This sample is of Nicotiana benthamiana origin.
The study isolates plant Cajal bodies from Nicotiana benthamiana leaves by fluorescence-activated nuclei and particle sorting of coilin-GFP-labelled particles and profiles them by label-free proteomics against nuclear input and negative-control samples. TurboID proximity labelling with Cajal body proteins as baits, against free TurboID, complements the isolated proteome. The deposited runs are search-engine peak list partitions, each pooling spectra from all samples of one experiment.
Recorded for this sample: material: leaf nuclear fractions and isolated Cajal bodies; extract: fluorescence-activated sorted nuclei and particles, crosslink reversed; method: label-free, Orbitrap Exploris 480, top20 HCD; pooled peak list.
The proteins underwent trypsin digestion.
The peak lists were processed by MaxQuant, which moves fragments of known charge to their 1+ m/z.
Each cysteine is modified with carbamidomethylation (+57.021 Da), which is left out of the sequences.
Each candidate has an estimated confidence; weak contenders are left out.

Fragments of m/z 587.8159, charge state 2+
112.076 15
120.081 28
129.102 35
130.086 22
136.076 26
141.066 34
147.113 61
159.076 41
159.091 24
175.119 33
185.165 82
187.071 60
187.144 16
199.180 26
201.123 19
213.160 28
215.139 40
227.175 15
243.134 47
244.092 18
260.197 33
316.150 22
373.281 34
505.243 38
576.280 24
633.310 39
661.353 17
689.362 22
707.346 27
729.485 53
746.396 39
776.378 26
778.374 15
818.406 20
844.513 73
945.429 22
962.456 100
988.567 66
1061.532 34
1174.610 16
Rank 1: ADGSDGSLVLIK
Confidence: 90%
Molecular formula: C50H87N13O19 | Theoretical neutral mass: 1173.6241 Da | Explained intensity: 36% | Cleavages seen: 7 of 11 | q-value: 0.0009 | Order taken from the database: A1-D2, G6-V9
Peaks accounted for: 129.10 -> y1-H2O; 130.09 -> y1-NH3; 147.11 -> y1; 159.08 -> a2; 187.07 -> b2; 244.09 -> b3; 260.20 -> y2; 373.28 -> y3; 729.49 -> y7; 844.51 -> y8; 988.57 -> y10